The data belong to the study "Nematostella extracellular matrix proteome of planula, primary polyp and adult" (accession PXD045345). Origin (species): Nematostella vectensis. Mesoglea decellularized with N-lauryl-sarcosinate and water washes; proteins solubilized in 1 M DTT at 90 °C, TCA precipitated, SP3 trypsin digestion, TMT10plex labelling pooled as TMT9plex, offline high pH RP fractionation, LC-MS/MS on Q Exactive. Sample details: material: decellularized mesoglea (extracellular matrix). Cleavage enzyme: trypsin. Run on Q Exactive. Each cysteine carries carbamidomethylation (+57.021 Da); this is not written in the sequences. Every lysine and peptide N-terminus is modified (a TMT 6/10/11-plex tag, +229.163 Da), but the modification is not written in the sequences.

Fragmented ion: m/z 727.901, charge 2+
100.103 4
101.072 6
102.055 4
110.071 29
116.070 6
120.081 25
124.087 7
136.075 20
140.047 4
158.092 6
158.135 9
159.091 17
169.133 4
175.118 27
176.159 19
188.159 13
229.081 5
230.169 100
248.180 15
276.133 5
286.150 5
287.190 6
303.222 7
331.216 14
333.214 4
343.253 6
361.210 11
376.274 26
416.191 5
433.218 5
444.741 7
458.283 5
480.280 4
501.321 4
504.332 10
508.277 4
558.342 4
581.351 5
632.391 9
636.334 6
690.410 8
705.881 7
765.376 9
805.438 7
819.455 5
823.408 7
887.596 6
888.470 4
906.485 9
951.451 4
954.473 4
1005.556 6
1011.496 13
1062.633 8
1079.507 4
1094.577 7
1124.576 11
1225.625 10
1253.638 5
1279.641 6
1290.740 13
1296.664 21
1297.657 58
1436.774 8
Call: TLGGGW(kyn)TVFQR
Assignment confidence: 0.90
Mods: oxidation to kynurenine on W6
Calculated monoisotopic mass: 1453.7881 Da
Matched intensity: 39%
Bonds covered: 8 of 10
Identified fragments: 175.118 y1; 954.473 y8; 1011.496 y9; 1124.576 y10; 331.216 b1; 501.321 b3; 558.342 b4; 805.438 b6; 906.485 b7; 1005.556 b8; 158.092 y1-NH3; 286.150 y2-NH3; 433.218 y3-NH3; 823.408 y6-NH3; 888.470 b7-H2O; 303.222 a1; 101.072 immonium Q; 120.081 immonium F; 159.091 immonium W; 230.169 cleaved tag